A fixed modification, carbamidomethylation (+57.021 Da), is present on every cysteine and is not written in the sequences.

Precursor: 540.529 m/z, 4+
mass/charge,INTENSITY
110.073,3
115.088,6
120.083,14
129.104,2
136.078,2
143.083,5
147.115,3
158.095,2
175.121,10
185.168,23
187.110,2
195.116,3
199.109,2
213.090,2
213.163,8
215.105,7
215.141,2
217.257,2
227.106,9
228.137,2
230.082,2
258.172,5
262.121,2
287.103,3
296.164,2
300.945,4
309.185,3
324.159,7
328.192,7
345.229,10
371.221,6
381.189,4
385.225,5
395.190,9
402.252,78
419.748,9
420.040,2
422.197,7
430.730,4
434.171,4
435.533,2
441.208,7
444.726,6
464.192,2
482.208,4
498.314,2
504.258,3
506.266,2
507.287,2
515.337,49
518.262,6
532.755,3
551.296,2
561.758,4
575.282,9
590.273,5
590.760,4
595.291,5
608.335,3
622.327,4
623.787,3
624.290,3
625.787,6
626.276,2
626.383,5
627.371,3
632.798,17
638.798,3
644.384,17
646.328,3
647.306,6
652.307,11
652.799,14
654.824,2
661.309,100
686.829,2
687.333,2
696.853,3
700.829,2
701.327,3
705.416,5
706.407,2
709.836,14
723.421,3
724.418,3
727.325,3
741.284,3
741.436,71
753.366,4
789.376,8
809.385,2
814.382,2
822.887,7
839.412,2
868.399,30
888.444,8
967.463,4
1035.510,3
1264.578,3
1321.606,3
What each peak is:
175.121 y1 +R
345.229 y3 +GL
402.252 y4 +G
515.337 y5 +L
258.172 y5 2+
644.384 y6 +E
741.436 y7 +P
371.221 y7 2+
419.748 y8 2+ +P
143.083 b2 +AA
482.208 b5 +DSH
595.291 b6 +L
652.307 b7 +G
789.376 b8 +H
395.190 b8 2+
888.444 b9 +V
444.726 b9 2+
1035.510 b10 +F
518.262 b10 2+
575.282 b11 2+ +N
1264.578 b12 +D
632.798 b12 2+
422.197 b12 3+
1321.606 b13 +G
661.309 b13 2+
441.208 b13 3+
709.836 b14 2+ +P
822.887 b16 2+ +PE
158.095 y1-NH3
385.225 y4-NH3
498.314 y5-NH3
723.421 y7-H2O
464.192 b5-H2O
623.787 b12-H2O 2+
624.290 b12-NH3 2+
652.799 b13-NH3 2+
700.829 b14-H2O 2+
701.327 b14-NH3 2+
115.088 a2
195.116 PP internal
199.109 PE-CO internal
227.106 PE internal
228.137 LGG internal
230.082 ND internal
262.121 FN internal
287.103 NDG internal
324.159 PPE internal
434.171 FNDG internal
110.073 imm. H
120.083 imm. F
Interpretation: AADSHLGHVFNDGPPELGGLR [near certain, 99%]
PTMs: none
Calculated monoisotopic mass: 2158.0556 Da
Matched intensity: 74%
Protein: Peptide methionine sulfoxide reductase MsrB (msrB, A0A2R8A1G6)
Organism: Carnobacterium divergens
Precursor neutral mass: 2158.087 Da
Apparently also in the isolation window: IVDMAEGFAK, charge 2, m/z 540.78; its peaks: y1 147.115, b2 213.163, b3 328.192, y6 622.327, y7 753.366, y8 868.399, y9 967.463

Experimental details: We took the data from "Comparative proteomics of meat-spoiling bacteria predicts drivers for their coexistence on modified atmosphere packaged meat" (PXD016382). Sample conditions: material: bacterial cells; medium: meat simulation medium; time: exponential growth phase. Digestion was done with trypsin. Spectra from Q Exactive HF-X, fragmentation method HCD.